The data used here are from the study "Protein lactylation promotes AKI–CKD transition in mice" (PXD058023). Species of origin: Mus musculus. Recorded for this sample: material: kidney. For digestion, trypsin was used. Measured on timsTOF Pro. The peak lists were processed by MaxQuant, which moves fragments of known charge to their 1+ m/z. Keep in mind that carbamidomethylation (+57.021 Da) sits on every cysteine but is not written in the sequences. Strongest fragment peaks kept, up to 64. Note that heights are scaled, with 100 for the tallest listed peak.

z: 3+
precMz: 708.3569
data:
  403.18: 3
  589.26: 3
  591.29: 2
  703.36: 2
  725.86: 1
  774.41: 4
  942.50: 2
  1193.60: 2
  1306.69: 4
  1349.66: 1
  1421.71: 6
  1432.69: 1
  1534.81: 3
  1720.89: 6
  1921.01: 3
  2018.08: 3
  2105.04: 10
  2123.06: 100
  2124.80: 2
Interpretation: SDK[Lactyl]WIDIHNPATNEVVGR
Assignment confidence: 85%
PTMs: lactylation on K3 | Monoisotopic mass: 2122.0443 Da | Precursor mass error: +2.1 ppm | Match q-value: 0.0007 | Stretches of unproven order: S1-D2, H8-N9, P10-A11, N13-R18
Assignments: 403.18 -> b3, 589.26 -> b4, 591.29 -> b9++, 725.86 -> b12++, 774.41 -> y7, 942.50 -> y9, 1193.60 -> y11, 1306.69 -> y12, 1349.66 -> b11, 1421.71 -> y13, 1432.69 -> b12-H2O, 1534.81 -> y14, 1720.89 -> y15, 1921.01 -> y16, 2123.06 -> parent